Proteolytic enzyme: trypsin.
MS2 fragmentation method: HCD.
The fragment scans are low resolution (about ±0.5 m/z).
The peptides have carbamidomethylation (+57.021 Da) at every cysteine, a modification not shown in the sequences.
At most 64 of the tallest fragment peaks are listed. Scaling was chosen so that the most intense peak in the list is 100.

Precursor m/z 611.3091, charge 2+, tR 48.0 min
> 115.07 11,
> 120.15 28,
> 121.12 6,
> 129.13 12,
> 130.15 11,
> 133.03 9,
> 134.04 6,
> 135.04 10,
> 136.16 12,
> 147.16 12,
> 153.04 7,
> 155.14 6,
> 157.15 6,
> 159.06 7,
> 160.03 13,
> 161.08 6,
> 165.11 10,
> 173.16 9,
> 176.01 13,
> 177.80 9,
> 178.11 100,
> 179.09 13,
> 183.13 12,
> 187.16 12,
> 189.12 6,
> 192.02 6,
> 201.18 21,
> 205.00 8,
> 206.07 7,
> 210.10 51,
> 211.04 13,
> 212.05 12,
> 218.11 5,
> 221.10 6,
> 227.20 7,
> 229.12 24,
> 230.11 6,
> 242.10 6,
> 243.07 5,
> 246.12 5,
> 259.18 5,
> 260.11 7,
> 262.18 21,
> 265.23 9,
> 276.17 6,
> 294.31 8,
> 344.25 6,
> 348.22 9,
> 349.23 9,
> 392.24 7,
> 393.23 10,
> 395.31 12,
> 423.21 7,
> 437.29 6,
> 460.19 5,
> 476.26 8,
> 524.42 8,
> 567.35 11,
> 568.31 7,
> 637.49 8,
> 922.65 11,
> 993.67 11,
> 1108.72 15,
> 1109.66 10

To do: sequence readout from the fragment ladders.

The precursor has m/z 611.3091 and charge 2+, which gives a neutral mass of 1220.604 Da.

y series, C-terminal end first, starting from the mass of water plus a proton (19.018):
y1 147.16: +128.14 = K/Q
y2 294.31: +147.15 = F
y3 395.31: +101.00 = T
y4 524.42: +129.11 = E
y5 637.49: +113.07 = L/I
y? 922.65: +285.16 = a gap that may be E + R, or V + W (this step gives no order)
y? 993.67: +71.02 = A
y? 1108.72: +115.05 = D
The last y ion falls 112.89 short of MH+, which corresponds to L/I

These singly charged ions give only part of the sequence: LDA[gap 285.16]LETF(K/Q). L = Leu or Ile.

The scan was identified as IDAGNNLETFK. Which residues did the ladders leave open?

The gap of 285.16 is GNN, calculated 285.107.
The whole peptide comes to 1220.604 Da, against 1220.604 measured.

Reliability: 99%
Annotation:
F immonium: 120.15
y(1)-H2O: 129.13
y(1): 147.16
a(2): 201.18
b(2): 229.12
y(2)-H2O: 276.17
y(2): 294.31
y(3): 395.31
y(4): 524.42
b(6)-H2O: 567.35
y(5): 637.49
y(8): 922.65
y(9): 993.67
y(10): 1108.72
y(10) isotope: 1109.66